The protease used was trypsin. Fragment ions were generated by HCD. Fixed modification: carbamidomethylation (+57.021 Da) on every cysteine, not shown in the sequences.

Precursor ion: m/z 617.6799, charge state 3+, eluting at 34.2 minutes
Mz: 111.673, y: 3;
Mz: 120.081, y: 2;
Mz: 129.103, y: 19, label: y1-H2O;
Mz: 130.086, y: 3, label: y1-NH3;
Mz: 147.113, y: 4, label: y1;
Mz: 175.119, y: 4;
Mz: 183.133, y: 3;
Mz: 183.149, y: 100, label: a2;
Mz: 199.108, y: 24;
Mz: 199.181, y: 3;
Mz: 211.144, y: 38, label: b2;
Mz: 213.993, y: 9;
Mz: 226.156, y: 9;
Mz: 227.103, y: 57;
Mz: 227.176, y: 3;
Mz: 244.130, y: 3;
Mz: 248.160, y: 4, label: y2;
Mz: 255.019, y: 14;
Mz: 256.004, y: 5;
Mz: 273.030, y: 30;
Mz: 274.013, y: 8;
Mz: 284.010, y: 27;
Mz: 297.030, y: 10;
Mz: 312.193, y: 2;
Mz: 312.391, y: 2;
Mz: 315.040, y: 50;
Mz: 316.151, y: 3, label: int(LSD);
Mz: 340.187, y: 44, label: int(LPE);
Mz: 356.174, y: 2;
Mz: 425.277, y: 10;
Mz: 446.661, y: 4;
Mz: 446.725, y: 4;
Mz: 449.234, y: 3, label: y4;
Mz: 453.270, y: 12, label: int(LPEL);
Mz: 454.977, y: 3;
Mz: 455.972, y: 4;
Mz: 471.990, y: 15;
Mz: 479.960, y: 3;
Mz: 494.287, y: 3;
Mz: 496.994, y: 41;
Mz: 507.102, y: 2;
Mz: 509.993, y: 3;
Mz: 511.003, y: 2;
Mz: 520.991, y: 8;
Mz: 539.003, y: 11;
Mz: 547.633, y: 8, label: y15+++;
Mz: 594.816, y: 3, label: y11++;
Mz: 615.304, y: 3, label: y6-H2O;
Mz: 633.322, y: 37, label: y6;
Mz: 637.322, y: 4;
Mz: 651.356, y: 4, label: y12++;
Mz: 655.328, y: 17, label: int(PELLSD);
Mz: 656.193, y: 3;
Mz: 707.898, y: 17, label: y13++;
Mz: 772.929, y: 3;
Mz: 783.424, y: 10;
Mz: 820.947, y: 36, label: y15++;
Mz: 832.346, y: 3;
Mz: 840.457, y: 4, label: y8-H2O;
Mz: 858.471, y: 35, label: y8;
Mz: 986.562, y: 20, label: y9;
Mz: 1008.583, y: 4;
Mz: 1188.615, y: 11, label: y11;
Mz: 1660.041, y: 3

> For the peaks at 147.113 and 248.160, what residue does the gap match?
That is a gap of 101.047, so it matches threonine (T) (residue mass 101.048).

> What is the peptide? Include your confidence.
PLPELLSDKPKPSSNTK
P(correct): 98%